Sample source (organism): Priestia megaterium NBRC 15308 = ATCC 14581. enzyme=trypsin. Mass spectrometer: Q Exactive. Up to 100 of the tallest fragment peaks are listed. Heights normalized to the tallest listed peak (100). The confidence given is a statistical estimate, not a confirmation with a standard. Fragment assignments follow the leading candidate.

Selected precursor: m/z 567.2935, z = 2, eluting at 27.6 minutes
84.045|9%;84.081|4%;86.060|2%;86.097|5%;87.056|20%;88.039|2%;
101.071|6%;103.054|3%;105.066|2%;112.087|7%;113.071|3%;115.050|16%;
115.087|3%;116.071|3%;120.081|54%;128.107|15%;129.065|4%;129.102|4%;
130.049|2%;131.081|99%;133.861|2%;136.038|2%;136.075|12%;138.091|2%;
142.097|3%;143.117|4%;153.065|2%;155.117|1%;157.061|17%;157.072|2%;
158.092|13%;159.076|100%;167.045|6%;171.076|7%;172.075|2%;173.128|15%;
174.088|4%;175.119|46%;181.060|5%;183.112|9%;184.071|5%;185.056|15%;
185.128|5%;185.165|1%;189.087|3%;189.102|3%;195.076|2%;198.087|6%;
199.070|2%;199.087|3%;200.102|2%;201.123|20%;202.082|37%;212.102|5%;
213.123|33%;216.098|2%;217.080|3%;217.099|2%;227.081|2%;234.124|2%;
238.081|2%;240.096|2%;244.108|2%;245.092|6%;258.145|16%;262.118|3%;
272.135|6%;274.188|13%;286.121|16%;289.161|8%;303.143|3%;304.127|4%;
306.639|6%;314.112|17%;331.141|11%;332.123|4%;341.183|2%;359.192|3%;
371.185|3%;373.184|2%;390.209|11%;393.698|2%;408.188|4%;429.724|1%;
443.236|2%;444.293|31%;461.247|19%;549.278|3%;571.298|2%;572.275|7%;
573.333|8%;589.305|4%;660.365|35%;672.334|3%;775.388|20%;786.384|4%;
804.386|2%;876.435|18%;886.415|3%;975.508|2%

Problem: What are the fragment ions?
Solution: 84.045 = immonium E-H2O; 86.097 = immonium L/I; 88.039 = immonium D; 112.087 = immonium R-NH3; 131.081 = a2; 158.092 = y1-NH3; 159.076 = b2; 173.128 = internal VT-CO; 175.119 = y1; 183.112 = internal VT-H2O; 189.087 = internal TD-CO; 199.070 = internal TD-H2O; 201.123 = internal VT; 217.080 = internal TD; 258.145 = b3; 274.188 = y2; 341.183 = b4-H2O; 359.192 = b4; 429.724 = y8-H2O++; 444.293 = y4; 573.333 = y5; 660.365 = y6; 775.388 = y7; 876.435 = y8; 975.508 = y9

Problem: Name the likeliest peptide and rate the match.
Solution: SAVTDSEGIVR
Assignment confidence: very strong, 99%

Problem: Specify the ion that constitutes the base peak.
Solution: Ion: b2. m/z: 159.076. Corresponds to the first 2 residues (SA), charge 1+.

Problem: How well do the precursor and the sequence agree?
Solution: Calc. m/z 567.2935, error 0.0 ppm.

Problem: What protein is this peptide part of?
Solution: Tryptophan--tRNA ligase (trpS, A0A0B6AJZ9), residues 219 to 229.

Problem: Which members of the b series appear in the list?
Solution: b2, b3 and b4.